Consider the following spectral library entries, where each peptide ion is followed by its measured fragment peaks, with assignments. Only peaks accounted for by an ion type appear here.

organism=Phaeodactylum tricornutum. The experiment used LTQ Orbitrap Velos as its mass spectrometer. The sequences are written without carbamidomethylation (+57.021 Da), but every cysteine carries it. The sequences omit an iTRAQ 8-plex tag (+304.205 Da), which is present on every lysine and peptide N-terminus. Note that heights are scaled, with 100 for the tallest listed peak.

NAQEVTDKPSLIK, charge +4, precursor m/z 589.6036
peak_mz:101.071 rel:9 annotation:Q immonium / peak_mz:102.055 rel:12 annotation:E immonium / peak_mz:157.097 rel:7 annotation:internal PS-CO / peak_mz:185.091 rel:9 annotation:internal PS / peak_mz:200.103 rel:7 annotation:internal AQ / peak_mz:201.123 rel:8 annotation:internal VT / peak_mz:258.108 rel:9 annotation:internal QE / peak_mz:298.175 rel:10 annotation:internal PSL
peak_mz:305.216 rel:12 annotation:intact tag / peak_mz:419.251 rel:55 annotation:b1 / peak_mz:431.287 rel:28 annotation:y5(2+) / peak_mz:451.314 rel:70 annotation:y1 / peak_mz:462.292 rel:7 annotation:a2 / peak_mz:490.289 rel:43 annotation:b2 / peak_mz:548.332 rel:12 annotation:internal DK / peak_mz:564.399 rel:38 annotation:y2
peak_mz:618.347 rel:51 annotation:b3 / peak_mz:647.436 rel:26 annotation:y6(2+) / peak_mz:649.380 rel:21 annotation:internal TDK / peak_mz:677.485 rel:11 annotation:y3 / peak_mz:704.947 rel:21 annotation:y7(2+) / peak_mz:719.395 rel:7 annotation:a4 / peak_mz:730.364 rel:10 annotation:b4-NH3 / peak_mz:747.391 rel:100 annotation:b4
peak_mz:747.920 rel:50 annotation:b8(2+) / peak_mz:748.382 rel:10 annotation:b4 isotope / peak_mz:755.474 rel:75 annotation:y8(2+) / peak_mz:764.516 rel:14 annotation:y4 / peak_mz:805.008 rel:31 annotation:y9(2+) / peak_mz:830.953 rel:11 annotation:b10-H2O(2+) / peak_mz:843.558 rel:8 annotation:y5-H2O / peak_mz:846.460 rel:12 annotation:b5
peak_mz:861.568 rel:80 annotation:y5 / peak_mz:869.529 rel:21 annotation:y10(2+) / peak_mz:1062.532 rel:12 annotation:b7
Confidence: very strong

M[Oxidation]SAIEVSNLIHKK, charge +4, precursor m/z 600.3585
peak_mz:102.055 rel:15 annotation:E immonium / peak_mz:110.071 rel:20 annotation:H immonium / peak_mz:202.083 rel:9 annotation:internal SN / peak_mz:243.134 rel:9 annotation:internal IE / peak_mz:340.896 rel:22 annotation:y3(3+) / peak_mz:416.285 rel:7 annotation:y5(3+) / peak_mz:442.309 rel:34 annotation:y2(2+) / peak_mz:451.315 rel:52 annotation:y1
peak_mz:452.243 rel:16 annotation:b1 / peak_mz:483.311 rel:10 annotation:y7(3+) / peak_mz:510.839 rel:100 annotation:y3(2+) / peak_mz:516.331 rel:9 annotation:y8(3+) / peak_mz:521.268 rel:9 annotation:b2-H2O / peak_mz:539.277 rel:19 annotation:b2 / peak_mz:546.315 rel:12 annotation:b3-CH4SO / peak_mz:559.349 rel:8 annotation:y9(3+)
peak_mz:567.382 rel:65 annotation:y4(2+) / peak_mz:584.362 rel:19 annotation:prec-CH4SO(4+) / peak_mz:584.611 rel:28 annotation:prec-CH4SO(4+) isotope / peak_mz:596.106 rel:20 annotation:prec-NH3(4+) / peak_mz:596.352 rel:10 annotation:prec-NH3(4+) isotope / peak_mz:596.596 rel:8 annotation:prec-NH3(4+) 2nd isotope / peak_mz:610.315 rel:60 annotation:b3 / peak_mz:623.925 rel:20 annotation:y5(2+)
peak_mz:659.403 rel:8 annotation:b4-CH4SO / peak_mz:680.945 rel:29 annotation:y6(2+) / peak_mz:723.399 rel:38 annotation:b4 / peak_mz:724.462 rel:76 annotation:y7(2+) / peak_mz:773.995 rel:33 annotation:y8(2+) / peak_mz:788.444 rel:16 annotation:b5-CH4SO / peak_mz:829.509 rel:11 annotation:y9-H2O(2+) / peak_mz:838.517 rel:36 annotation:y9(2+)
peak_mz:852.442 rel:59 annotation:b5 / peak_mz:895.061 rel:12 annotation:y10(2+) / peak_mz:951.508 rel:12 annotation:b6 / peak_mz:1020.528 rel:9 annotation:b7-H2O / peak_mz:1020.679 rel:10 annotation:y3 / peak_mz:1152.587 rel:21 annotation:b8 / peak_mz:1265.665 rel:8 annotation:b9
Confidence: very strong

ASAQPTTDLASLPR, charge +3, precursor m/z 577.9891
peak_mz:101.070 rel:13 annotation:Q immonium / peak_mz:131.081 rel:4 annotation:internal SA-CO / peak_mz:159.076 rel:7 annotation:internal SA / peak_mz:171.113 rel:21 annotation:internal PT-CO / peak_mz:175.119 rel:5 annotation:y1 / peak_mz:199.107 rel:12 annotation:internal PT / peak_mz:200.102 rel:6 annotation:internal AQ / peak_mz:255.145 rel:13 annotation:y2-NH3
peak_mz:272.171 rel:16 annotation:y2 / peak_mz:282.145 rel:8 annotation:internal PTT-H2O / peak_mz:300.156 rel:4 annotation:internal PTT / peak_mz:305.213 rel:5 annotation:intact tag / peak_mz:376.248 rel:27 annotation:b1 / peak_mz:385.255 rel:8 annotation:y3 / peak_mz:415.181 rel:14 annotation:internal PTTD / peak_mz:445.269 rel:36 annotation:b2-H2O
peak_mz:463.279 rel:36 annotation:b2 / peak_mz:472.287 rel:42 annotation:y4 / peak_mz:506.320 rel:6 annotation:a3 / peak_mz:516.306 rel:13 annotation:b3-H2O / peak_mz:534.316 rel:59 annotation:b3 / peak_mz:535.795 rel:10 annotation:y10(2+) / peak_mz:543.324 rel:63 annotation:y5 / peak_mz:634.379 rel:19 annotation:a4
peak_mz:656.407 rel:44 annotation:y6 / peak_mz:662.374 rel:100 annotation:b4 / peak_mz:771.433 rel:40 annotation:y7 / peak_mz:872.482 rel:54 annotation:y8 / peak_mz:955.520 rel:6 annotation:y9-H2O / peak_mz:973.529 rel:29 annotation:y9 / peak_mz:1052.571 rel:22 annotation:y10-H2O / peak_mz:1070.581 rel:82 annotation:y10
peak_mz:1076.551 rel:11 annotation:b8
Confidence: very strong

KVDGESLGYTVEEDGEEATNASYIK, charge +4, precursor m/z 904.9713
peak_mz:136.075 rel:21 annotation:Y immonium / peak_mz:431.141 rel:23 annotation:internal EEDG / peak_mz:451.315 rel:100 annotation:y1 / peak_mz:564.401 rel:78 annotation:y2 / peak_mz:569.347 rel:20 annotation:b5(2+) / peak_mz:697.910 rel:35 annotation:b8(2+) / peak_mz:727.460 rel:44 annotation:y3 / peak_mz:779.428 rel:44 annotation:b9(2+)
peak_mz:814.493 rel:90 annotation:y4 / peak_mz:820.959 rel:29 annotation:b10-H2O(2+) / peak_mz:821.450 rel:27 annotation:b10-NH3(2+) / peak_mz:829.962 rel:28 annotation:b10(2+) / peak_mz:879.490 rel:38 annotation:b11(2+) / peak_mz:879.999 rel:49 annotation:b11(2+) isotope / peak_mz:885.543 rel:56 annotation:y5 / peak_mz:944.009 rel:60 annotation:b12(2+)
peak_mz:951.610 rel:16 annotation:b3 / peak_mz:999.566 rel:44 annotation:y6 / peak_mz:1008.532 rel:42 annotation:b13(2+) / peak_mz:1066.046 rel:64 annotation:b14(2+) / peak_mz:1159.065 rel:55 annotation:b16(2+)
Confidence: very strong

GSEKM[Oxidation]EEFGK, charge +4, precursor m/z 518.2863
peak_mz:102.055 rel:27 annotation:E immonium / peak_mz:305.215 rel:9 annotation:intact tag / peak_mz:449.263 rel:11 annotation:b2 / peak_mz:451.313 rel:45 annotation:y1 / peak_mz:496.801 rel:12 annotation:b4-H2O(2+) / peak_mz:505.806 rel:100 annotation:b4(2+) / peak_mz:508.336 rel:90 annotation:y2 / peak_mz:578.306 rel:17 annotation:b3
peak_mz:579.324 rel:34 annotation:b5(2+) / peak_mz:643.844 rel:19 annotation:b6(2+) / peak_mz:655.406 rel:59 annotation:y3 / peak_mz:708.366 rel:24 annotation:b7(2+)
Confidence: very strong

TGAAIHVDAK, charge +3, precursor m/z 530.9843
peak_mz:110.071 rel:100 annotation:H immonium / peak_mz:209.139 rel:9 annotation:internal HV-CO / peak_mz:237.134 rel:6 annotation:internal HV / peak_mz:251.150 rel:2 annotation:internal IH / peak_mz:305.209 rel:4 annotation:intact tag / peak_mz:406.259 rel:4 annotation:b1 / peak_mz:428.250 rel:20 annotation:b6(2+) / peak_mz:437.256 rel:11 annotation:y5(2+)
peak_mz:451.314 rel:11 annotation:y1 / peak_mz:463.276 rel:3 annotation:b2 / peak_mz:522.352 rel:14 annotation:y2 / peak_mz:534.315 rel:15 annotation:b3 / peak_mz:535.296 rel:5 annotation:b8(2+) / peak_mz:577.365 rel:4 annotation:a4 / peak_mz:593.348 rel:3 annotation:y9(2+) / peak_mz:605.351 rel:46 annotation:b4
peak_mz:637.377 rel:23 annotation:y3 / peak_mz:690.443 rel:7 annotation:a5 / peak_mz:718.435 rel:44 annotation:b5 / peak_mz:736.445 rel:18 annotation:y4 / peak_mz:873.505 rel:5 annotation:y5
Confidence: very strong